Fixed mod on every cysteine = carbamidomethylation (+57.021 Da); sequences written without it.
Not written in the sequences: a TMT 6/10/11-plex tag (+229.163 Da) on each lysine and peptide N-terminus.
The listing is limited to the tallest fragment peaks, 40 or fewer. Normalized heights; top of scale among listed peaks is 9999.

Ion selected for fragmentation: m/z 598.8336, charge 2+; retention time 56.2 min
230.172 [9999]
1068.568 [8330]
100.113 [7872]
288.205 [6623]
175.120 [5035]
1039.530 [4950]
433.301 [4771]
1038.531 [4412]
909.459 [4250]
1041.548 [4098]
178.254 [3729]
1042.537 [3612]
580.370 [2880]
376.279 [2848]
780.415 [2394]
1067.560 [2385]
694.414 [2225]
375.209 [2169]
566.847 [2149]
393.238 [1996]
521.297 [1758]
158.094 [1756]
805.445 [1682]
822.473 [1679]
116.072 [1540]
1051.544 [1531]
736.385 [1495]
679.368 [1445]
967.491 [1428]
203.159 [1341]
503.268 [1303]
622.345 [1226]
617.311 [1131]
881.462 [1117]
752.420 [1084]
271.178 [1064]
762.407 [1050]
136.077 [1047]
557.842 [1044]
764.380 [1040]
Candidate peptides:
1) YQTGTEIR	high
Calculated mass: 1195.6400 Da
Explained intensity: 37%
Backbone bonds with an ion: 7 of 7
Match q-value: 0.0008
Source protein: Acetylornithine aminotransferase (argD, B8FWV0)
Taxon: Desulfitobacterium hafniense
Order not fixed by the main ion series: none
Peaks accounted for:
230.172 [9999] "whole tag"
1068.568 [8330] "?"
100.113 [7872] "?"
288.205 [6623] "y2"
175.120 [5035] "y1"
1039.530 [4950] "?"
433.301 [4771] "?"
1038.531 [4412] "?"
909.459 [4250] "b6"
1041.548 [4098] "?"
178.254 [3729] "?"
1042.537 [3612] "?"
580.370 [2880] "?"
376.279 [2848] "?"
780.415 [2394] "b5"
1067.560 [2385] "?"
694.414 [2225] "?"
375.209 [2169] "?"
566.847 [2149] "?"
393.238 [1996] "b1"
521.297 [1758] "b2"
158.094 [1756] "y1-NH3"
805.445 [1682] "?"
822.473 [1679] "?"
116.072 [1540] "?"
1051.544 [1531] "?"
736.385 [1495] "?"
679.368 [1445] "b4"
967.491 [1428] "?"
203.159 [1341] "?"
503.268 [1303] "?"
622.345 [1226] "b3"
617.311 [1131] "?"
881.462 [1117] "a6"
752.420 [1084] "a5"
271.178 [1064] "y2-NH3"
762.407 [1050] "b5-H2O"
136.077 [1047] "immonium Y"
557.842 [1044] "?"
764.380 [1040] "?"

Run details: Sample source (organism): Desulfitobacterium hafniense DCB-2. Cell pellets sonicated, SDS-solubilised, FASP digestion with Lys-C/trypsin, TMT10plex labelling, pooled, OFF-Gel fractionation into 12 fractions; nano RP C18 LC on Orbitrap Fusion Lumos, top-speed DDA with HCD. Recorded for this sample: strain: DCB-2; material: cells; extract: OFF-Gel peptide fraction; fraction: 06. Proteolysis: trypsin. Mass spectrometer Orbitrap Fusion Lumos, fragmentation HCD.